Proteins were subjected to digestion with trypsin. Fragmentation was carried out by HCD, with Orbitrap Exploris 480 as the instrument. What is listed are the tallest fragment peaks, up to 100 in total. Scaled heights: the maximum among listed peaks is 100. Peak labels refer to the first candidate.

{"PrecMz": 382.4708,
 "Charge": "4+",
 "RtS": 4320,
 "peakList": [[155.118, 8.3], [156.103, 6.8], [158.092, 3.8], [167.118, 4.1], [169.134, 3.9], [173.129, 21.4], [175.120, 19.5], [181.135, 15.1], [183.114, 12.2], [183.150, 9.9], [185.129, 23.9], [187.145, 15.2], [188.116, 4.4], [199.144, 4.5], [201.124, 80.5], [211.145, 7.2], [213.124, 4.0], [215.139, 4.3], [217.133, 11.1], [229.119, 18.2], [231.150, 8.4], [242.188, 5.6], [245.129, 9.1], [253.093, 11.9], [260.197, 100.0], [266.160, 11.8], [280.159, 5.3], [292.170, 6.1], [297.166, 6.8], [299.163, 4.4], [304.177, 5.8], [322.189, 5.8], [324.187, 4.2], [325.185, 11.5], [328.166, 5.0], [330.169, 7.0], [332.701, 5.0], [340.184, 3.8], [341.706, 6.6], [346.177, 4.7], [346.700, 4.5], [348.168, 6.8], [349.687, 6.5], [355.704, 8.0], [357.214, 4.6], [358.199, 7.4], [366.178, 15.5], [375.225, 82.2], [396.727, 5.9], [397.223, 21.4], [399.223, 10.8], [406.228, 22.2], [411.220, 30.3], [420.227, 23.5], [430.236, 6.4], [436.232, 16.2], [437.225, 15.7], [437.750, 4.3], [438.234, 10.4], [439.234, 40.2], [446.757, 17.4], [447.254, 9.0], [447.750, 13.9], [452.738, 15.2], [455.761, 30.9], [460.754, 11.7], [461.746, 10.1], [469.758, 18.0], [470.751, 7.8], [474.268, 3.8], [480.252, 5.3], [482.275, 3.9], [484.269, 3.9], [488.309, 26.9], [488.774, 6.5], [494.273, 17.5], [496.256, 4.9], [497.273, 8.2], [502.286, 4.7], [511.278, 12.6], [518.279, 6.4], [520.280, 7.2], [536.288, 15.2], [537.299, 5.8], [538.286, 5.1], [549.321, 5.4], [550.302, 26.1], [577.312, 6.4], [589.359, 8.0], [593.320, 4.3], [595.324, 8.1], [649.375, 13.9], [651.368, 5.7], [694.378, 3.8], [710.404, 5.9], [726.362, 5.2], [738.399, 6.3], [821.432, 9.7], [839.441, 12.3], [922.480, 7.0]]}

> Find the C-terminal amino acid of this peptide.
The residue is lysine (K).

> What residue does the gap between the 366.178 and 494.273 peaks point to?
The spacing of 128.095 matches lysine (K), whose residue mass is 128.095.

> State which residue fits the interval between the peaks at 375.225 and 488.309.
The match is leucine or isoleucine (L/I): gap 113.084, residue mass 113.084.

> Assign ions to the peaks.
260.197 y2 | 375.225 y3 | 188.116 y3^2+ | 488.309 y4 | 589.359 y5 | 229.119 b2 | 366.178 b3 | 494.273 b4 | 738.399 b6 | 839.441 b7 | 420.227 b7^2+ | 469.758 b8^2+ | 520.280 b9^2+ | 242.188 y2-H2O | 357.214 y3-H2O | 358.199 y3-NH3 | 348.168 b3-H2O | 821.432 b7-H2O | 411.220 b7-H2O^2+ | 460.754 b8-H2O^2+ | 511.278 b9-H2O^2+ | 201.124 a2 | 710.404 a6 | 187.145 TI-CO internal | 215.139 TI internal | 217.133 PF-CO internal | 245.129 PF internal | 253.093 N(+0.98)H internal | 266.160 HK internal | 328.166 PFT-H2O internal | 330.169 TID internal | 346.177 PFT internal

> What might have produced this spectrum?
LN(+0.98)HKPFTVTIDIK
Assignment confidence: fairly confident
Alternative assignments: none in contention

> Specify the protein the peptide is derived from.
Arylphorin (100862800, G9I6Y1), residues 501 to 513 (not unique: other genes encoding it, 1).

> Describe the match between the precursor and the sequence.
The theoretical m/z is 382.4699, which gives an error of +2.4 ppm.

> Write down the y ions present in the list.
y2, y3, y4 and y5.